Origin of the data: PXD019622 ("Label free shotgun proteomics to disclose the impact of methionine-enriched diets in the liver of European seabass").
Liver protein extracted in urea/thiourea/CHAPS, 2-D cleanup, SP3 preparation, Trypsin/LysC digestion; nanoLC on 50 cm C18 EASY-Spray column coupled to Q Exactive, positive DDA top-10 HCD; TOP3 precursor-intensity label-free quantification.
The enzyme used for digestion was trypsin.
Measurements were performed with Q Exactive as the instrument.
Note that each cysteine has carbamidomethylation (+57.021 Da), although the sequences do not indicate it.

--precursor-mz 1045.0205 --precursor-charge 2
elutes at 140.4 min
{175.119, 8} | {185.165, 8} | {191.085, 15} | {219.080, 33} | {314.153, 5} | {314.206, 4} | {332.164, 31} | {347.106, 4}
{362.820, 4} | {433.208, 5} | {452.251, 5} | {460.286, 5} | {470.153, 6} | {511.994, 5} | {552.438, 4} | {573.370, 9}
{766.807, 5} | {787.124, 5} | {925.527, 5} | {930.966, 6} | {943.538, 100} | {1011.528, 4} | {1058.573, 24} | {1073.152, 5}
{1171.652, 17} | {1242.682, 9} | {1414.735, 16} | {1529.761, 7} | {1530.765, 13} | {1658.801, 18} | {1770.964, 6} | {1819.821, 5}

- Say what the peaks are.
  y1 (175.119); a2 (191.085); b2 (219.080); b3-H2O (314.153); b3 (332.164); y4 (460.286); y5 (573.370); y8-H2O (925.527); y8 (943.538); y9 (1058.573); y10 (1171.652); y11 (1242.682); y13 (1414.735); y14 (1529.761); y15 (1658.801)

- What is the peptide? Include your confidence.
  SMLVEDGDALDPCILATLR
Probability: 99%